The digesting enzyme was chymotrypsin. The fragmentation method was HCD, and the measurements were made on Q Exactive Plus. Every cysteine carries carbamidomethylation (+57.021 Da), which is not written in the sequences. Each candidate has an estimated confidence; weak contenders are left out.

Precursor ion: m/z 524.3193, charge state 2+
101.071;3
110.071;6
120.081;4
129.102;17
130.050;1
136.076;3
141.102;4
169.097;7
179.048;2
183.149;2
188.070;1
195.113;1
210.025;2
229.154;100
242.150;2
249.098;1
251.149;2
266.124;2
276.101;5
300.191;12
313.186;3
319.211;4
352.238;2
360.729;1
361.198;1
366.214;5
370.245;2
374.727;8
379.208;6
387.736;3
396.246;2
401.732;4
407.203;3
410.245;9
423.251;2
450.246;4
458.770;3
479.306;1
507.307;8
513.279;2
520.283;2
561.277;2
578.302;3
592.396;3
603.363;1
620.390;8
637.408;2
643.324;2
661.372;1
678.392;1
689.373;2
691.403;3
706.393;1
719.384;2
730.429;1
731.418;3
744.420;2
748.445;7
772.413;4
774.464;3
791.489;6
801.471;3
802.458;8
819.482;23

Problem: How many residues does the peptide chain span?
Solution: A total of 9 residues.

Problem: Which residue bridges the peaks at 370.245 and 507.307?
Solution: With a residue mass of 137.059, histidine (H) matches the gap of 137.062.

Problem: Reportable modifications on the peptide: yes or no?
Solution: No reportable modification.

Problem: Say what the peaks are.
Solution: 229.154 y2 +PL; 300.191 y3 +A; 678.392 y6 +HIQ; 370.245 b3 +KLQ; 507.307 b4 +H; 620.390 b5 +I; 748.445 b6 +Q; 374.727 b6(2+); 819.482 b7 +A; 410.245 b7(2+); 458.770 b8(2+) +P; 661.372 y6-NH3; 352.238 b3-H2O; 603.363 b5-NH3; 730.429 b6-H2O; 731.418 b6-NH3; 366.214 b6-NH3(2+); 801.471 b7-H2O; 802.458 b7-NH3; 401.732 b7-NH3(2+); 479.306 a4; 592.396 a5; 791.489 a7; 141.102 internal AP-CO; 169.097 internal AP; 242.150 internal LQ; 251.149 internal HI; 266.124 internal QH; 313.186 internal IQA; 379.208 internal LQH; 450.246 internal HIQA; 101.071 imm. Q; 110.071 imm. H

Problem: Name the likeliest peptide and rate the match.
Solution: KLQHIQAPL
Assignment confidence: near certain

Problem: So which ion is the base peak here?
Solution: You are looking at y2 at m/z 229.154, which corresponds to the last 2 residues (PL), charge 1+.

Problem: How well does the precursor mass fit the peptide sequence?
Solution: +0.4 ppm, based on a calculated m/z of 524.3191.